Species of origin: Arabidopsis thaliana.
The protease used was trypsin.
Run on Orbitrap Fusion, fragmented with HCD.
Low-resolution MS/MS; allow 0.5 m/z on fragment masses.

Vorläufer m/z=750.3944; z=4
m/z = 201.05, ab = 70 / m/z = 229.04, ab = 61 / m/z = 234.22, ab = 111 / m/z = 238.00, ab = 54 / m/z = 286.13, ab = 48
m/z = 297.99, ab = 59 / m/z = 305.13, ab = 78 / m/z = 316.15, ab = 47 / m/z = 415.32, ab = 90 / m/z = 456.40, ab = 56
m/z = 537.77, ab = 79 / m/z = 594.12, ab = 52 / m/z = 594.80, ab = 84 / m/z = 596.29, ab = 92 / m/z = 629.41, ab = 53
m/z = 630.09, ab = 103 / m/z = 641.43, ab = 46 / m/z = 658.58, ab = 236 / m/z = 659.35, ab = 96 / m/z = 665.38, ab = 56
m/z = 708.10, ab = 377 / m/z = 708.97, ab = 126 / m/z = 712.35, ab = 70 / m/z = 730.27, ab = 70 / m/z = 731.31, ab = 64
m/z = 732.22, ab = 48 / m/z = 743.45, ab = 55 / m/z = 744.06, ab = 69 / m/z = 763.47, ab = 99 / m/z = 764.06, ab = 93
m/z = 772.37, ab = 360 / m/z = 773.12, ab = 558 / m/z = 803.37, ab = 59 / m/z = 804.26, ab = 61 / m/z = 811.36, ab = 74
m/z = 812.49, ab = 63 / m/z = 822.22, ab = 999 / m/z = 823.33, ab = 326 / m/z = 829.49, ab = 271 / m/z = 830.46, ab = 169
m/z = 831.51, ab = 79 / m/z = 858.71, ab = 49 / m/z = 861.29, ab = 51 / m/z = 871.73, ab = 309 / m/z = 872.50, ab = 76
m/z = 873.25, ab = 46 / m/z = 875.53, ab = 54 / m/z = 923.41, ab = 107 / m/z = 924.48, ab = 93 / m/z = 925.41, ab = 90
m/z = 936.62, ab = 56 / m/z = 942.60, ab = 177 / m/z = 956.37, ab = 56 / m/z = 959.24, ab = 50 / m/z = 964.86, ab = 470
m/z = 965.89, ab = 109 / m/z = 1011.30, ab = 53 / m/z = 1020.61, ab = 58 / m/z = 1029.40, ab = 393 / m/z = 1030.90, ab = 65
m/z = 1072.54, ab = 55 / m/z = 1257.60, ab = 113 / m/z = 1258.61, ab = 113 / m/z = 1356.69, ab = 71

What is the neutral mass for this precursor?
Taking the proton mass 1.00728 off the m/z and then multiplying by 4 gives 2997.548 Da.

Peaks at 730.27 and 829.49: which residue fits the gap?
The gap is 99.22, which matches valine (V), residue mass 99.07.

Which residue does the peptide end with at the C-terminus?
That is lysine (K).

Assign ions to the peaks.
y16²⁺ (822.22), y19²⁺ (964.86), y20²⁺ (1029.40), y14²⁺ (708.10), y15²⁺ (772.37), y17²⁺ (871.73), b7 (829.49), y13²⁺ (658.58), b8 (942.60), b7+i (830.46), b11 (1257.60), b11+i (1258.61), y2 (234.22), y15-H2O²⁺ (763.47), b7²⁺ (415.32), y12²⁺ (594.80), y3 (305.13), b12 (1356.69), b6-H2O (712.35), b6 (730.27), y9 (803.37), b11²⁺ (629.41)

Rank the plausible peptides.
IKEETEVIEGEVVEVQIDRPASSGVASK
Confidence: 0.99

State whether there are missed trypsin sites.
Yes; the enzyme missed 1, after K2.

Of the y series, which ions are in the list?
y2, y3, y9, y12, y13, y14, y15, y16, y17, y19 and y20.

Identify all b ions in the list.
b6, b7, b8, b11 and b12.